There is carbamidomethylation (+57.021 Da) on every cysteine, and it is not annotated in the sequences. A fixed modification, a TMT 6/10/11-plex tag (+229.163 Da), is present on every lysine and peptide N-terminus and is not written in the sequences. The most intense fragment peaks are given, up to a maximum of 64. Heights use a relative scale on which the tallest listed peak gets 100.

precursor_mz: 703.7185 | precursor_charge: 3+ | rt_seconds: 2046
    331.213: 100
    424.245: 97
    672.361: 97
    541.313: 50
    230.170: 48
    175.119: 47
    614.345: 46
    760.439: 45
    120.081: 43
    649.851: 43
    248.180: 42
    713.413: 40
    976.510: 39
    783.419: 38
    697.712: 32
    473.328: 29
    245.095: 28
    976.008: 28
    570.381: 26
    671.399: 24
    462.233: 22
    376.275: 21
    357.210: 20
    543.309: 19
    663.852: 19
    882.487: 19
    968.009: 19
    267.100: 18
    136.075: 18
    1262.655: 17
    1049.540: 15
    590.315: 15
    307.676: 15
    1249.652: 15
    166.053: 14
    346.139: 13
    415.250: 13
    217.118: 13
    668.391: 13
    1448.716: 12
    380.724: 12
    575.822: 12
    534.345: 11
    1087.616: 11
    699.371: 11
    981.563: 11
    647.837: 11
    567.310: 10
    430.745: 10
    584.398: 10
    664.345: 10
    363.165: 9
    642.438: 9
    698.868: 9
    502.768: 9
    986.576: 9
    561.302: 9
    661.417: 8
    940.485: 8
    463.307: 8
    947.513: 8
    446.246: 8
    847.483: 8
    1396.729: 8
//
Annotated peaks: immonium F = 120.081; y1 = 175.119; cleaved tag = 230.170; y3^2+ = 331.213; y5^2+ = 424.245; b4 = 543.309; b5 = 614.345; y3 = 661.417; precursor-H2O^3+ = 697.712; y10^2+ = 698.868; y10^2+ isotope = 699.371; b6 = 713.413; y5 = 847.483; b8 = 947.513; b15^2+ = 968.009; y7 = 1049.540; y9 = 1249.652; b11 = 1262.655; y10 = 1396.729; b13 = 1448.716
Best candidate: GAANAVFSLSDADKER
Conf.: 99%
Modified residues: only the fixed ones | Chemical formula: C85[13C]8H151N23[15N]2O30 | Monoisotopic mass: 2108.1268 Da | Precursor error: +3.3 ppm | Backbone bonds with an ion: 9 of 15 | Protein: Hydroxyectoine utilization dehydratase EutB (eutB, A0ABX6NH56) | Taxon: Oceanidesulfovibrio marinus | Stretches of unproven order: G1-N4, S10-D11, A12-D13, K14-E15

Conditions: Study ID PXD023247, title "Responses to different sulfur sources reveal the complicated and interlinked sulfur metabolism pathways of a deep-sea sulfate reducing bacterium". Organism of origin: Oceanidesulfovibrio marinus. Recorded for this sample: run type: fraction series; strain: CS1; material: cells. Proteolysis: trypsin. Precursors were fragmented using HCD; instrument: Q Exactive Plus.